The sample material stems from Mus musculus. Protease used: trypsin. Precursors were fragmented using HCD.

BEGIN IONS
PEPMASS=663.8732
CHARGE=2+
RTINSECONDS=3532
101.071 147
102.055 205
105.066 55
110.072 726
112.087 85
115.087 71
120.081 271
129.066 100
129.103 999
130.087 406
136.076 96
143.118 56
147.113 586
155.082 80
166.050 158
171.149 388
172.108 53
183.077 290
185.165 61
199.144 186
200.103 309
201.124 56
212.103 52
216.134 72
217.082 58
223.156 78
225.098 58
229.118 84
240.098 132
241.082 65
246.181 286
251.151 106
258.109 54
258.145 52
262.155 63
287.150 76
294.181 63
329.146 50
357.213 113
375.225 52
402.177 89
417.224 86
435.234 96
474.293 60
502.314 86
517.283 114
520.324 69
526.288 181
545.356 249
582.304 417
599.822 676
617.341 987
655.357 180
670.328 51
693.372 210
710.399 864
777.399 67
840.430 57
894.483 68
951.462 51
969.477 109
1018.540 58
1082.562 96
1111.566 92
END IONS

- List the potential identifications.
    VVFRDPYRFK	95%

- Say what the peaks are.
  147.113 [y1 +K], 294.181 [y2 +F], 710.399 [y5 +PYR], 199.144 [b2 +VV], 502.314 [b4 +FR], 617.341 [b5 +D], 517.283 [b8 2+ +PYR], 129.103 [y1-H2O], 130.087 [y1-NH3], 693.372 [y5-NH3], 1111.566 [y8-NH3], 582.304 [b9-NH3 2+], 171.149 [a2], 655.357 [parent-NH3 2+], 417.224 [int PYR], 112.087 [immonium R-NH3], 120.081 [immonium F], 136.076 [immonium Y]

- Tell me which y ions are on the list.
  y1, y2 and y5.

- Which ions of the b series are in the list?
  b2, b4, b5 and b8.

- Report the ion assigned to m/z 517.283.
  m/z 517.283 is identified as b8 2+, representing the first 8 residues (VVFRDPYR), charge 2+.